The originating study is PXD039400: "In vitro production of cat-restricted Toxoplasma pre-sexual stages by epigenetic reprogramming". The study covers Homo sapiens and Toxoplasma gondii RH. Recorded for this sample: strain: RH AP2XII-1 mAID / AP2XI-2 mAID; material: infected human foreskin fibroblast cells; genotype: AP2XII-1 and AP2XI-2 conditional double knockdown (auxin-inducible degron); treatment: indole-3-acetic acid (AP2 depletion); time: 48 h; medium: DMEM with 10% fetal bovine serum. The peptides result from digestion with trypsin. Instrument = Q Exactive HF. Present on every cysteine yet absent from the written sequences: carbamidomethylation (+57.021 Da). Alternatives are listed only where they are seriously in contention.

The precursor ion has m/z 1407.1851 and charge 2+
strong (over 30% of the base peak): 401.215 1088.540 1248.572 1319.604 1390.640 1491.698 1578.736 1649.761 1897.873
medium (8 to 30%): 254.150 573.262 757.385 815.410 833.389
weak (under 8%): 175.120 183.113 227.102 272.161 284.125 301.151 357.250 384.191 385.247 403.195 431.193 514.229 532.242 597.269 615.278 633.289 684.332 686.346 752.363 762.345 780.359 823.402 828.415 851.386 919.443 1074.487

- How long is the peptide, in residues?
  Residue count: 27.

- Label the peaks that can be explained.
  175.120 y1, 401.215 y3, 573.262 y5, 686.346 y6, 757.385 y7, 828.415 y8, 1088.540 y10, 1248.572 y11, 1319.604 y12, 1390.640 y13, 1491.698 y14, 1578.736 y15, 1649.761 y16, 1897.873 y18, 272.161 b3, 385.247 b4, 384.191 y3-NH3, 183.113 b2-H2O, 254.150 b3-H2O, 357.250 a4, 227.102 internal PE, 284.125 internal PEG, 403.195 internal PYAA, 431.193 internal PEGF, 532.242 internal PEGFT, 633.289 internal PEGFTT

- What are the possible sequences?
  VTAIPEGFTTFASTAACPYAAIGDPER
ID confidence: 99%

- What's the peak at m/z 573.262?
  The identity of the m/z 573.262 peak is y5: the last 5 residues (GDPER), charge 1+.

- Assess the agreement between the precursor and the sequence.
  Theoretical m/z 1407.1762; mass error +6.3 ppm.